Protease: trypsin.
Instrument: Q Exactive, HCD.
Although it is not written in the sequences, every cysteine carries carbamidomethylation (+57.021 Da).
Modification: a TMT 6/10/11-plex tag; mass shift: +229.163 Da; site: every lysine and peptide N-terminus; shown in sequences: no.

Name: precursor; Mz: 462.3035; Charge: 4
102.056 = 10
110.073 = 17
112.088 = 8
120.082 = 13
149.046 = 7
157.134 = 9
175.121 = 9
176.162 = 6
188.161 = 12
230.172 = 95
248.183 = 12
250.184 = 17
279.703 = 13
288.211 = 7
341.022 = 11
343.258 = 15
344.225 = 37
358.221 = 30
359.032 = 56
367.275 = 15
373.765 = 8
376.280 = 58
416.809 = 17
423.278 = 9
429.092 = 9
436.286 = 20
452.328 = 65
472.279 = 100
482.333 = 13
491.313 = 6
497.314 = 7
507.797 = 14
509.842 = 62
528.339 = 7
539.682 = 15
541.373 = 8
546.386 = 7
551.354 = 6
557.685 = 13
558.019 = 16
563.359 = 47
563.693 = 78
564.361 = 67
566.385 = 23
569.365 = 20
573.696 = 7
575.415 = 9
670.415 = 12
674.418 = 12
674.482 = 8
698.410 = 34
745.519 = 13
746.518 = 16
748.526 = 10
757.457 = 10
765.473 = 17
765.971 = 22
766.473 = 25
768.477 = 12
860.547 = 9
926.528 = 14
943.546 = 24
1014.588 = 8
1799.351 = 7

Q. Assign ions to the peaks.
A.
376.280  y_1 +K
367.275  y_2++ +K
416.809  y_3++ +V
452.328  y_4++ +A
509.842  y_5++ +D
566.385  y_6++ +I
674.418  y_8++ +SE
343.258  b_1 +L
250.184  b_2++ +R
358.221  b_4++ +SE
943.546  b_6 +ID
472.279  b_6++
1014.588  b_7 +A
507.797  b_7++
482.333  b_2-NH3
569.365  b_3-NH3
698.410  b_4-NH3
926.528  b_6-NH3
102.056  immonium E
112.088  immonium R-NH3
230.172  whole tag

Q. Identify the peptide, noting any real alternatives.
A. LRSEIDAVKK
Probability correct: 99%

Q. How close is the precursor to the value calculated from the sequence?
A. Error in ppm: +10.4 (calculated m/z 462.2987).